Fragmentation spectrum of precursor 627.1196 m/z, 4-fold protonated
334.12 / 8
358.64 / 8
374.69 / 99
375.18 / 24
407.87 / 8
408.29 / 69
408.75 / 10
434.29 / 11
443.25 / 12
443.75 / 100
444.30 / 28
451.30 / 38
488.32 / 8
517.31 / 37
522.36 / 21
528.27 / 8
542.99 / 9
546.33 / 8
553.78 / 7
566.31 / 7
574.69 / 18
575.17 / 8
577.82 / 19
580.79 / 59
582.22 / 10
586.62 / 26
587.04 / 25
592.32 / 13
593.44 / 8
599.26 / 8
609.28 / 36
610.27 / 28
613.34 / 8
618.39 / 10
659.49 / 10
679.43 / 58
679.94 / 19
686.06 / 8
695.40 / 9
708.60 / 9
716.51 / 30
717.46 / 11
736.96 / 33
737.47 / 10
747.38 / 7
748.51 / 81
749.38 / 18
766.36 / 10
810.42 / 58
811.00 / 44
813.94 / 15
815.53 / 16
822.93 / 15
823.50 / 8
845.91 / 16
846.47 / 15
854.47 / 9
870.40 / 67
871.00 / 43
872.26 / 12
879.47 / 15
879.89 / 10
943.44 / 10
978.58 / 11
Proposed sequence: (+304.21)-VAALGVAFDPAVQTLPEAK(+304.21) - 99%
PTMs: a TMTpro tag on the N-terminus and a TMTpro tag on K19
Theoretical neutral mass: 2504.4500 Da
Mass error: -0.3 ppm
Intensity explained: 31%
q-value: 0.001
Protein match: Outer membrane stress sensor protease DegS (KY5_2774, A0A291Q840)
Species: Streptomyces formicae
Neutral mass: 2504.449 Da
Specificity: one end was not made by the enzyme
Marked peaks: {"y4": 748.51, "y10(2+)": 679.43, "y12(2+)": 810.42, "y1": 451.30, "y11(2+)": 736.96, "b5": 716.51, "y2": 522.36, "y4 13C": 749.38, "b6": 815.53, "y13(2+)": 845.91, "b14(2+)": 822.93, "b15(2+)": 879.47, "b5 13C": 717.46, "y1-NH3": 434.29, "b4": 659.49, "b12(2+)": 708.60, "b3": 546.33, "b9(2+)": 575.17, "b3-H2O": 528.27}

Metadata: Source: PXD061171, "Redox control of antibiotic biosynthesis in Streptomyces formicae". Taxonomy: Streptomyces formicae. Conditions of this sample: material: whole-cell biomass; medium: SFM agar; time: 5 days growth. The peptides come from proteins digested with trypsin. These are CID spectra acquired on Orbitrap Eclipse. Expect fragment mass errors of up to 0.5 m/z.